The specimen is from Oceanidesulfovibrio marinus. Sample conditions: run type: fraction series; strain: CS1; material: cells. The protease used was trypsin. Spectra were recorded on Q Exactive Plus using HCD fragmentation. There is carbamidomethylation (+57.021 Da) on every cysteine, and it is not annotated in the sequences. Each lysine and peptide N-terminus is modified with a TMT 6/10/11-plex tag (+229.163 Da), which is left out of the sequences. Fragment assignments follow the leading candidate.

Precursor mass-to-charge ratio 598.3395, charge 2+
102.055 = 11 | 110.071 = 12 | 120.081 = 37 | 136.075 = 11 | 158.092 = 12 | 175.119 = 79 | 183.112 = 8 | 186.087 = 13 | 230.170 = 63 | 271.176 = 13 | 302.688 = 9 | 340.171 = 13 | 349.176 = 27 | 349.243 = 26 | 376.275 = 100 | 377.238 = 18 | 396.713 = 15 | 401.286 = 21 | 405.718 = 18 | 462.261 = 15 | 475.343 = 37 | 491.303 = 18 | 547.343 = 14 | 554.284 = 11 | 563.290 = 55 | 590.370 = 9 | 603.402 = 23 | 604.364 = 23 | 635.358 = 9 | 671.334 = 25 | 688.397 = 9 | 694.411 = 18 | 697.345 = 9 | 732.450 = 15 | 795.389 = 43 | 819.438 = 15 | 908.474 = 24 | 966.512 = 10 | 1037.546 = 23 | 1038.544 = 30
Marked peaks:
* 175.119 = y1
* 401.286 = y3
* 688.397 = y6
* 819.438 = y7
* 377.238 = b1
* 795.389 = b5
* 908.474 = b6
* 158.092 = y1-NH3
* 271.176 = y2-NH3
* 349.243 = a1
* 102.055 = imm E
* 120.081 = imm F
* 230.170 = intact tag
Candidate: FMASELLR
Confidence: confident, 99%
Mods: only the fixed ones
Formula: C51[13C]4H91N12[15N]O14S
Matched intensity: 39%
Backbone bonds with an ion: 5 of 7
Taxon: Oceanidesulfovibrio marinus
Precursor neutral mass: 1194.664 Da
Residues whose order the peaks leave open: A3-E5